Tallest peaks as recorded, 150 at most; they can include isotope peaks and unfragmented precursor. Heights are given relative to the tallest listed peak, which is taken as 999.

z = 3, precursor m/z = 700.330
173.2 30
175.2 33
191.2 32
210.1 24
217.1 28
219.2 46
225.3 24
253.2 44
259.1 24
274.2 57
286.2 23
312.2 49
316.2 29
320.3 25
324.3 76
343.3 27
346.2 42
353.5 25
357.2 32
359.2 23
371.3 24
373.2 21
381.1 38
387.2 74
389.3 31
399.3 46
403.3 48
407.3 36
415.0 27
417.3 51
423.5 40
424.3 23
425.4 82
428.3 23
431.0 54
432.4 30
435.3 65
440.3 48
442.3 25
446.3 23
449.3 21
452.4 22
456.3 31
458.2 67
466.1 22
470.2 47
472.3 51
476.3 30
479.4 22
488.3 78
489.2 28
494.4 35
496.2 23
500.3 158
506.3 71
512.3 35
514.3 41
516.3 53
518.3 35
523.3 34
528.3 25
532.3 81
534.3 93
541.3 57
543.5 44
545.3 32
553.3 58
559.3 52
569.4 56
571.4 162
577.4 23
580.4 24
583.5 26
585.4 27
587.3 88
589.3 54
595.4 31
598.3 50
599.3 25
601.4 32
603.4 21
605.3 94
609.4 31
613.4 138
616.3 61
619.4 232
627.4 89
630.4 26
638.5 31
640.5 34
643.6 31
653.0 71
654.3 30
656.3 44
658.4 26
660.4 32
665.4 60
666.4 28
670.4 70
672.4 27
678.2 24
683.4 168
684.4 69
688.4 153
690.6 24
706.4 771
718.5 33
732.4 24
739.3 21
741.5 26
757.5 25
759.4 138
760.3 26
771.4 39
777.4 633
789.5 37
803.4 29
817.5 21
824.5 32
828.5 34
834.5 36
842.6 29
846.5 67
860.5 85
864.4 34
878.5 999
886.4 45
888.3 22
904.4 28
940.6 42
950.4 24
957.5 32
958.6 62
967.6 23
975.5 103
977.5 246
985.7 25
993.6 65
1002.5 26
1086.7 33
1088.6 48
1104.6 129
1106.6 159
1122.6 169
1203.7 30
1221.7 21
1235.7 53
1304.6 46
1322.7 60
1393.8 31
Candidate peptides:
- FATDVATASEQ(+0.98)VTASSEEVR	near certain, 99%
Modified residues: deamidation on Q11
Formula: C87H139N23O37
Matched intensity: 48%
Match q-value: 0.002
Labelled peaks: 878.5 -> y8, 706.4 -> y6 or b7, 777.4 -> y7 or b8, 977.5 -> y9, 619.4 -> y5, 1122.6 -> b11, 1106.6 -> y10, 759.4 -> b8-H2O or y7-H2O, 1104.6 -> b11-H2O, 975.5 -> b10-H2O, 605.3 -> b6, 534.3 -> b5, 587.3 -> b6-H2O, 860.5 -> y8-H2O, 532.3 -> y4, 993.6 -> b10, 435.3 -> b4, 274.2 -> y2, 516.3 -> b5-H2O, 1235.7 -> y11, 403.3 -> y3, 219.2 -> b2, 514.3 -> y4-H2O, 864.4 -> b9, 175.2 -> y1, 191.2 -> a2, 601.4 -> y5-H2O, 320.3 -> b3, 1221.7 -> b12

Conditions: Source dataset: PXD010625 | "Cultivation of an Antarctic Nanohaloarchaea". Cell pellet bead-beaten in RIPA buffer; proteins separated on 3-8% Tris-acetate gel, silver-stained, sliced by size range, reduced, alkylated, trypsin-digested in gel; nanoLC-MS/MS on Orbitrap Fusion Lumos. Recorded for this sample: run type: fraction series; organism: Candidatus Nanohaloarchaeum antarcticus with Halorubrum lacusprofundi (enrichment co-culture); material: cells (whole cell protein extract); extract: SDS-PAGE gel slice, in-gel trypsin digest; fraction: gel slice 175-315 kDa. Cleaved with trypsin. Which instrument? Orbitrap Fusion Lumos. Fragments were measured at unit resolution, so match them within 0.5 m/z.